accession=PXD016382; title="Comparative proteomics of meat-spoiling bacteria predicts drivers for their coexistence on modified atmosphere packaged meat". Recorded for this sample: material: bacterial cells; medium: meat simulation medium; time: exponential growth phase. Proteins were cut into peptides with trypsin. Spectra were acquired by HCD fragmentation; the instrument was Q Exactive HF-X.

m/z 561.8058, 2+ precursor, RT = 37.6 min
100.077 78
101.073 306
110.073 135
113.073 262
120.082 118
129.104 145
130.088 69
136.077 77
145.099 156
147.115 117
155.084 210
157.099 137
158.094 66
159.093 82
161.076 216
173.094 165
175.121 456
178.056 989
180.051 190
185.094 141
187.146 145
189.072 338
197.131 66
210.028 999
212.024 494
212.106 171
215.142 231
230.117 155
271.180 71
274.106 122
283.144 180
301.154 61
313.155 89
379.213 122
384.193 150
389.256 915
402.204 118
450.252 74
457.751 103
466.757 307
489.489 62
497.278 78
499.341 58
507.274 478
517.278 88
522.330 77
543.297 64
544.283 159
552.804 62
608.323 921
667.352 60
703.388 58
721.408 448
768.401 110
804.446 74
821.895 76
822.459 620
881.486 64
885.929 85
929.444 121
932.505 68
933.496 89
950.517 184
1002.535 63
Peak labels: 608.323 = y6 | 822.459 = y8 | 507.274 = y5 | 175.121 = y1 | 721.408 = y7 | 466.757 = y9-H2O(2+) | 101.073 = imm Q | 215.142 = TL internal | 155.084 = b2-H2O | 950.517 = y9 | 283.144 = b3-H2O | 212.106 = TQ-H2O internal | 173.094 = b2 | 145.099 = a2 | 230.117 = TQ internal | 384.193 = b4-H2O | 187.146 = TL-CO internal | 379.213 = y3 | 402.204 = b4 | 120.082 = imm F | 933.496 = y9-NH3 | 517.278 = y10-H2O(2+) | 497.278 = b5-H2O | 450.252 = y4 | 804.446 = y8-H2O | 932.505 = y9-H2O | 197.131 = TL-H2O internal | 158.094 = y1-NH3 | 552.804 = precursor-H2O(2+) | 301.154 = b3
Proposed peptides:
1. ATQTLTGAGFR	0.99
Elemental formula: C48H79N15O16
Mass error: +12.6 ppm
Matched intensity: 48%
Backbone bonds with an ion: 8 of 10
Source protein: PASTA domain-containing protein (KII88_03800, A0AB35FYF2)
Protein positions: 624-634
Neutral mass: 1121.597 Da